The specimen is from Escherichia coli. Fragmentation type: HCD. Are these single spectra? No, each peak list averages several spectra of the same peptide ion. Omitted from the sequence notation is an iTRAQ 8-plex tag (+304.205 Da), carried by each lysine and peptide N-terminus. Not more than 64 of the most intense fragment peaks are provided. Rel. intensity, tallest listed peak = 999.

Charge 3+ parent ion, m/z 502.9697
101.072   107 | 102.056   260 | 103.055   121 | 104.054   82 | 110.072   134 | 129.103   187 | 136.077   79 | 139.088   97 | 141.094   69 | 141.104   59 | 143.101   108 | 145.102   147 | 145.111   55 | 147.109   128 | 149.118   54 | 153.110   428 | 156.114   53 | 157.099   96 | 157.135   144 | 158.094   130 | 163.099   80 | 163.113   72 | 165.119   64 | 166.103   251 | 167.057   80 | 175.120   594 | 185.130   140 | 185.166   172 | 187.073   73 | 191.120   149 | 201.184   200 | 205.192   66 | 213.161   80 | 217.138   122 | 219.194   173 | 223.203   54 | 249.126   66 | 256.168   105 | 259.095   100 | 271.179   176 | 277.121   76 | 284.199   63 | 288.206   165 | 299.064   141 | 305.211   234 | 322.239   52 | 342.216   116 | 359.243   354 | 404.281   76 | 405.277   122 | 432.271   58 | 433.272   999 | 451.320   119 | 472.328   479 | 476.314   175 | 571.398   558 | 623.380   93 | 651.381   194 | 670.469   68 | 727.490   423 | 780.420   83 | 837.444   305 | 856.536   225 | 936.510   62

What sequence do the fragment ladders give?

The precursor ion at m/z 502.9697 carries charge 3+, so its neutral mass is 1505.887 Da.

y ions in order from the C-terminus, measured from water plus a proton (19.018):
y1 175.120: +156.102 = R
y2 288.206: +113.086 = L/I
y3 359.243: +71.037 = A
y4 472.328: +113.085 = L/I
y5 571.398: +99.070 = V
y6 670.469: +99.071 = V
y7 727.490: +57.021 = G
y8 856.536: +129.046 = E
Spacing between the final y ion and MH+: 650.36 = residues left unassigned

b ions read from the N-terminal end; the starting point is a proton (1.007):
b1 433.272: +432.265 = Q with the terminal +304.21
b3 651.381: +218.109 = a gap that could be A + F
b4 780.420: +129.039 = E
b5 837.444: +57.024 = G
b6 936.510: +99.066 = V

What the steps support is Q(218.109 Da)EGVVLALR; they leave the rest open. L stands for leucine or isoleucine, which have the same mass.

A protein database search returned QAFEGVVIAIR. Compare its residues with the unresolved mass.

AF accounts for the 218.109 gap (calc. 218.106).
The whole peptide comes to 1505.887 Da, against 1505.887 measured.

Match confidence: near certain
Peak annotations:
101.072,imm(Q)
102.056,imm(E)
129.103,internal-GV-CO
157.099,internal-GV
157.135,internal-IA-CO
158.094,y1-NH3
175.120,y1
185.130,internal-IA
185.166,internal-VI-CO
187.073,internal-EG
213.161,internal-VI
249.126,internal-FE-CO
256.168,internal-GVV
271.179,y2-NH3
277.121,internal-FE
284.199,internal-VIA
288.206,y2
305.211,tag ion
342.216,y3-NH3
359.243,y3
405.277,a1
433.272,b1
472.328,y4
476.314,a2
571.398,y5
623.380,a3
651.381,b3
670.469,y6
727.490,y7
780.420,b4
837.444,b5
856.536,y8
936.510,b6